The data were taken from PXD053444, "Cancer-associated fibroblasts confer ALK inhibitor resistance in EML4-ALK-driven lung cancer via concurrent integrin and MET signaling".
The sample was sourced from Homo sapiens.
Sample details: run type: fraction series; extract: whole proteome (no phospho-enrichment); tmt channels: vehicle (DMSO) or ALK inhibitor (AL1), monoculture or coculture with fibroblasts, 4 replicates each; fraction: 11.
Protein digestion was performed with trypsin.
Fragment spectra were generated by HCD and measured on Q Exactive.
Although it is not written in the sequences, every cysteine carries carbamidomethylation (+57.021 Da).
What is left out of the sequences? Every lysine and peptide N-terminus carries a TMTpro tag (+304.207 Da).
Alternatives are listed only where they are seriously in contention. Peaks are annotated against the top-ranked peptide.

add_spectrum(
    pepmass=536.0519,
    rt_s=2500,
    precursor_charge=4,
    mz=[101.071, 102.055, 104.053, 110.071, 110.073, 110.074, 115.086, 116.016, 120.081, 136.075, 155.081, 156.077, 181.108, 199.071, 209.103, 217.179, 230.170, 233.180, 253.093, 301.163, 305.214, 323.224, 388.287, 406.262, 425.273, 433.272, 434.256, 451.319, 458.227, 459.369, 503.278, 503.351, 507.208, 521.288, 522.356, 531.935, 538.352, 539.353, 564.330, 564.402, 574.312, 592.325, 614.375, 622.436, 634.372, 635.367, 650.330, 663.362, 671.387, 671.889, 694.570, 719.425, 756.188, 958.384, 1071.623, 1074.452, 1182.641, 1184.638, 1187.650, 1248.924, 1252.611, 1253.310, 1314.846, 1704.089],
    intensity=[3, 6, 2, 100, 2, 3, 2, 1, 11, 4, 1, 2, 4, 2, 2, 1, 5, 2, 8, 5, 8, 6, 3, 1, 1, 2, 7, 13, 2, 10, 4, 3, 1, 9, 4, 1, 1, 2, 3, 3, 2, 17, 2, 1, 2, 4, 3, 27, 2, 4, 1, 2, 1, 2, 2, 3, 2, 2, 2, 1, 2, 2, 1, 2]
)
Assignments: 451.319 [y1 +K], 564.402 [y2 +L], 425.273 [y4 2+ +RE], 671.387 [y8 2+], 434.256 [b1 +E], 521.288 [b2 +S], 592.325 [b3 +A], 663.362 [b4 +A], 458.227 [b6 2+ +HD], 503.278 [b2-H2O], 574.312 [b3-H2O], 406.262 [a1], 564.330 [a3], 635.367 [a4], 181.108 [int AH-CO], 209.103 [int AH], 253.093 [int HD], 102.055 [Imm-E], 110.071 [Imm-H], 136.075 [Imm-Y], 305.214 [cleaved tag]
Suggested sequence: ESAAHDYTLRELK
Estimated probability: 99%
Modified residues: only the fixed ones
Monoisotopic mass: 2140.1774 Da
Share of listed intensity explained: 67%
Bonds covered: 9 of 12
Source protein: Tyrosine-protein phosphatase non-receptor type 11 (PTPN11, Q06124)
Protein positions: 390-402
Taxon: Homo sapiens
Observed mass: 2140.178 Da
Order taken from the database: Y7-L9, R10-E11